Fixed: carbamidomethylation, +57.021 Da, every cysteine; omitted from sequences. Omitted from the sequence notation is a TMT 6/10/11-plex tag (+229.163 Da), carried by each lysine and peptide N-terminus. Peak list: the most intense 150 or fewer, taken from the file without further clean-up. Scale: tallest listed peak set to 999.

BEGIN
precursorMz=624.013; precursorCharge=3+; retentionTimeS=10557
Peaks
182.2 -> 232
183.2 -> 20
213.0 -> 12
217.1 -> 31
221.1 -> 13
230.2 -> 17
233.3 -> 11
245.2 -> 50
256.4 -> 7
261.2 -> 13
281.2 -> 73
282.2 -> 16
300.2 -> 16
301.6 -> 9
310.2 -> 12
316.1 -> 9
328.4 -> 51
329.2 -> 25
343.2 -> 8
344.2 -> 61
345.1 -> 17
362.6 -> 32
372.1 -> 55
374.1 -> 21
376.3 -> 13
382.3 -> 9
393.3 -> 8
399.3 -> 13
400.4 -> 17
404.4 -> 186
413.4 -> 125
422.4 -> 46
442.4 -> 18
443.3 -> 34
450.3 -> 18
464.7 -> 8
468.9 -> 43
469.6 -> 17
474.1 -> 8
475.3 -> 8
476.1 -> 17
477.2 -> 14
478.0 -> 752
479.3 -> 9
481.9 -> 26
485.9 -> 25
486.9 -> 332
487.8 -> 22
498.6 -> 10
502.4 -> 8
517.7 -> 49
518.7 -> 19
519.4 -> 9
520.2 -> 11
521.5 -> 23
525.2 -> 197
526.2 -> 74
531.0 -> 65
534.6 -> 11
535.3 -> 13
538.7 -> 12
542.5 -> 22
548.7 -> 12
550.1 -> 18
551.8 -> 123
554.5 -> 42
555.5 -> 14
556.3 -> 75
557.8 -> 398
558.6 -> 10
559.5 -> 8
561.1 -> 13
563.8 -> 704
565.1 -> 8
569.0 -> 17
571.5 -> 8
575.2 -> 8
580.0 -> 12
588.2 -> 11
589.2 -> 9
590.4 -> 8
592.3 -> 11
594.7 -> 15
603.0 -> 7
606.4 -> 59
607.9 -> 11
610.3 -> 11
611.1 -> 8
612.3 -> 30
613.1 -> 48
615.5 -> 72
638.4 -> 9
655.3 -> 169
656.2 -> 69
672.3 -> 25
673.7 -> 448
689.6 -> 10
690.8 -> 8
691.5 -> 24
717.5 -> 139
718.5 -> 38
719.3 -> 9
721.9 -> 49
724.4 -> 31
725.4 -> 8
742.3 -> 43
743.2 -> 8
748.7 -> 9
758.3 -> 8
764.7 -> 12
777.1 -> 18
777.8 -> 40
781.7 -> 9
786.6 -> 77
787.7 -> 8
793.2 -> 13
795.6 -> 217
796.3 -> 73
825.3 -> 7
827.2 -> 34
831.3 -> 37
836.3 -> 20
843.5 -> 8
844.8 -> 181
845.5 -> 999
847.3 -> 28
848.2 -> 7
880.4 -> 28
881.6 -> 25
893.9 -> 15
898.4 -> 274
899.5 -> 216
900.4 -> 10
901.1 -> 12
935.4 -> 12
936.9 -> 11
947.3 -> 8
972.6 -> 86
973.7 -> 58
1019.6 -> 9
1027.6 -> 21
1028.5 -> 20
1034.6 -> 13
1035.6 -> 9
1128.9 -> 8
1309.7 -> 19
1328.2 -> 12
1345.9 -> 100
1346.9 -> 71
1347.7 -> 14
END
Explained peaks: 182.2 is y1 | 281.2 is y2 | 525.2 is y4 | 898.4 is y7 | 1027.6 is y8 | 443.3 is b3 | 556.3 is b4 | 655.3 is b5 | 422.4 is b7²⁺ | 972.6 is b8 | 486.9 is b8²⁺ | 1345.9 is b11 | 673.7 is b11²⁺ | 721.9 is b12²⁺ | 795.6 is b13²⁺ | 844.8 is b14²⁺ | 724.4 is b6-H2O | 413.4 is b7-H2O²⁺ | 478.0 is b8-H2O²⁺ | 344.2 is a2 | 526.2 is y4 iso1 | 656.2 is b5 iso1 | 725.4 is b6-H2O iso1 | 973.7 is b8 iso1 | 1346.9 is b11 iso1
Candidate: AAALVSTEPYLPFVY
Certainty: 0.90
Alternatives: none close
Modified residues: only the fixed ones; Molecular formula: C88[13C]4H137N16[15N]O24; Calculated monoisotopic mass: 1869.0127 Da; Matched intensity: 43%; Bonds covered: 9 of 14; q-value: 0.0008; Protein match: V-type proton ATPase subunit C (PAPYR_2569, A0ABQ8USQ3); Residues: 357-371; Measured neutral mass: 1869.017 Da

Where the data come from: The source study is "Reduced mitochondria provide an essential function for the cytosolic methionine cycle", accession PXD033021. Taxon: Paratrimastix pyriformis. Differential centrifugation fractions (9 pellets plus cytosol); SP3 trypsin digestion; TMT10plex labelling; pooled and high-pH reversed-phase fractionated into 8 fractions; nanoLC on 50 cm EASY-Spray column, Orbitrap Fusion SPS-MS3. Experimental condition: material: cells; tmt channels: differential centrifugation subcellular fractions (LOPIT). Digestion enzyme: trypsin. These are CID spectra acquired on Orbitrap Fusion. Low-resolution MS/MS; allow 0.5 m/z on fragment masses.